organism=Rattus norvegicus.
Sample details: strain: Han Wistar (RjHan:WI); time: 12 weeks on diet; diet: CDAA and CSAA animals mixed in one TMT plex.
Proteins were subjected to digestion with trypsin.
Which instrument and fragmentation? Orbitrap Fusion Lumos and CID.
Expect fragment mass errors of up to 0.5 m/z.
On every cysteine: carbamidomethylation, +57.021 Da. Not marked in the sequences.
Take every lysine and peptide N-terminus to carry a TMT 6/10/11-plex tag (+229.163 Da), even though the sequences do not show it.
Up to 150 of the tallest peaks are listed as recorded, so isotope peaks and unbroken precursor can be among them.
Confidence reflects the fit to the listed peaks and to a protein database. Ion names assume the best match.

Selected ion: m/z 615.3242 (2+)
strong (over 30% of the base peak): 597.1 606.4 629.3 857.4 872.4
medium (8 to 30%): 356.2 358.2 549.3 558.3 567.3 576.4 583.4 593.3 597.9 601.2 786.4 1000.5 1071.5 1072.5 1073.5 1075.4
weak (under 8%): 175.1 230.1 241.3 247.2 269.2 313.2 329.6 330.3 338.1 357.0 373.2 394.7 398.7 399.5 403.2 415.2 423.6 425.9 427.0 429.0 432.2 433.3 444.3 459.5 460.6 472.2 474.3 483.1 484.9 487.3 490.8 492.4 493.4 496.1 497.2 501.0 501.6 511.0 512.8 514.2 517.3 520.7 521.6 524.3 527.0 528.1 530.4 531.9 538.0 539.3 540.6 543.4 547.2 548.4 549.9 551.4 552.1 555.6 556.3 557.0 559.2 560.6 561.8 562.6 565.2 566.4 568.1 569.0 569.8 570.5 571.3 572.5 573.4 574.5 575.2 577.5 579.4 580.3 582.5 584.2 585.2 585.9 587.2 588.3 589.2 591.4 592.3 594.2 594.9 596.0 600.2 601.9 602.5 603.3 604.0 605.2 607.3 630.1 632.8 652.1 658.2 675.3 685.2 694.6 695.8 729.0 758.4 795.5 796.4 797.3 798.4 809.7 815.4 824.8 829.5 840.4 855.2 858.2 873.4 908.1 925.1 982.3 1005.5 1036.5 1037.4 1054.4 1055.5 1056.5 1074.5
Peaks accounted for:
  373.2 y3 +PTR
  629.3 y6 +GQA
  815.4 y8 +GE
  872.4 y9 +G
  358.2 b1 +Q
  415.2 b2 +G
  472.2 b3 +G
  601.2 b4 +E
  786.4 b6 +GQ
  857.4 b7 +A
  1055.5 b9 +PT
  356.2 y3-17
  798.4 y8-17
  583.4 b4-18
  840.4 b7-17
  1037.4 b9-18
  573.4 a4
  829.5 a7
  606.4 p-18^2+
  357.0 y3-17 iso1
  873.4 y9 iso1
  1056.5 b9 iso1
Peptide call: QGGEGQAPTR (prob. 99%)
Mods: only the fixed ones; Error: -2.0 ppm; Bond coverage: 7 of 9; Protein match: Acetyl-CoA acetyltransferase, mitochondrial (Acat1, P17764); Order not fixed by the main ion series: G5-Q6, P8-T9